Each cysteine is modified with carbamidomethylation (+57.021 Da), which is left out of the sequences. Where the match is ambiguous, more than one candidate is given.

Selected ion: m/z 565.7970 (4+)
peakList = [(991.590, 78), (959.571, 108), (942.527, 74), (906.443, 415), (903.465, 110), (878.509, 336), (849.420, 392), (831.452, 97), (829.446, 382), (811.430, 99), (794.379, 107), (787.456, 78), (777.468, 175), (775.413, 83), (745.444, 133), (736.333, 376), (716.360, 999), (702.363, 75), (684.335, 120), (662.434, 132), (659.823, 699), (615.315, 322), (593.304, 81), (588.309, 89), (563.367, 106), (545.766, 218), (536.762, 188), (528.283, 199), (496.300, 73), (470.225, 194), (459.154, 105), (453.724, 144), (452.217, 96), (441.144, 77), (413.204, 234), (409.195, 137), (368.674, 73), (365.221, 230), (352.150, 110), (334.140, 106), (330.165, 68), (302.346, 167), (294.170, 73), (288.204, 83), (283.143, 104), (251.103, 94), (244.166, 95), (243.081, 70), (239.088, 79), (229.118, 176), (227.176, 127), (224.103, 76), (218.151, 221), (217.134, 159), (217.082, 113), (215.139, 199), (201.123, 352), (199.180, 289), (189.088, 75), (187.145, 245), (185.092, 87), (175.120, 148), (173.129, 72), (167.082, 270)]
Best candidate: HRDPTEIGPSLDLLTSYFAK (confident, 99%)
Elemental formula: C102H158N26O32 | Calculated monoisotopic mass: 2259.1535 Da | Share of listed intensity explained: 68% | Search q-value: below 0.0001 | Order not shown by the fragments: H1-R2, P4-E6, P9-S10, L11-D12, A19-K20
Explained peaks: 167.08 -> PS-H2O internal | 185.09 -> PS internal | 187.15 -> LT-CO internal | 189.09 -> TS internal | 199.18 -> LL-CO internal | 201.12 -> y2-NH3 | 215.14 -> LT internal | 218.15 -> y2 | 227.18 -> LL internal | 229.12 -> LD internal | 251.10 -> SY internal | 294.17 -> b2 | 334.14 -> TSY-H2O internal | 352.15 -> TSY internal | 365.22 -> y3 | 368.67 -> b6++ | 409.20 -> b3 | 413.20 -> PSLD internal | 453.72 -> b8++ | 528.28 -> y4 | 536.76 -> b10-H2O++ | 545.77 -> b10++ | 593.30 -> b11-H2O++ | 615.32 -> y5 | 659.82 -> b12++ | 716.36 -> y6 | 736.33 -> b6 | 811.43 -> y7-H2O | 829.45 -> y7 | 849.42 -> b7 | 906.44 -> b8 | 942.53 -> y8

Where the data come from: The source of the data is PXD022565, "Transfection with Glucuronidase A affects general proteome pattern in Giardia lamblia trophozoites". Source organism: Giardia duodenalis assemblage B. The study tests how stable transfection with a plasmid expressing a foreign gene (E. coli glucuronidase A, GusA, with a puromycin resistance marker) changes the whole proteome of Giardia lamblia WBC6 trophozoites. Untransfected and GusA-transfected trophozoites were compared by label-free shotgun proteomics with three biological replicates each and three repeat injections. Sample conditions: strain: WBC6; material: trophozoites; genotype: wild type (untransfected); medium: modified TYI-S-33. Proteolysis: trypsin. Data were collected with HCD fragmentation on Q Exactive HF.